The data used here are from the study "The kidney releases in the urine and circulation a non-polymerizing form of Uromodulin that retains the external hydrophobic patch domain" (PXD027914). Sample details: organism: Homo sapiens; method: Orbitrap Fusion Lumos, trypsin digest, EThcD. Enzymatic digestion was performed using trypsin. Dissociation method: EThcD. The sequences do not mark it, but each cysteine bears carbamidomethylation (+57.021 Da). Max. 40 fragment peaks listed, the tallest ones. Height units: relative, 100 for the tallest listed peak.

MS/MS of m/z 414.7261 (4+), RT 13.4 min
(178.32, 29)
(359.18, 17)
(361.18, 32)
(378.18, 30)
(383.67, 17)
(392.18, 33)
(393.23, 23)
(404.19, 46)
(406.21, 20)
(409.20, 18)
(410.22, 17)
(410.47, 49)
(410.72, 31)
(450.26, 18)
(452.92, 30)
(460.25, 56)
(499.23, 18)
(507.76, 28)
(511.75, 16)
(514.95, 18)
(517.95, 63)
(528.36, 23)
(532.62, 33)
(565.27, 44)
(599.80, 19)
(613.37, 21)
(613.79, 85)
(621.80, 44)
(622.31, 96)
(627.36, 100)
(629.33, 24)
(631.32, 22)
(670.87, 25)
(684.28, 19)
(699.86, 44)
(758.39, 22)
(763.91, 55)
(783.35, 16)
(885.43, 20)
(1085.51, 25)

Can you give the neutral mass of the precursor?
1654.875 Da, calculated as (m/z − 1.00728) × 4.

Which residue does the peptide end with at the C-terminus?
Lysine [K].

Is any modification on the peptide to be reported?
No.

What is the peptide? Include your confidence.
NGQSRPTNAADLVGKK (0.99)

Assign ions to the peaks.
452.92: y13+++
528.36: z5
450.26: z9++
627.36: z12++
670.87: z13++
404.19: c4
758.39: c7
507.76: c10++
565.27: c11++
699.86: c14++
763.91: c15++
622.31: b6-H2O
410.22: p-H2O++++
410.47: p-NH3++++
410.72: p-NH3++++ isotope

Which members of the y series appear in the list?
y13.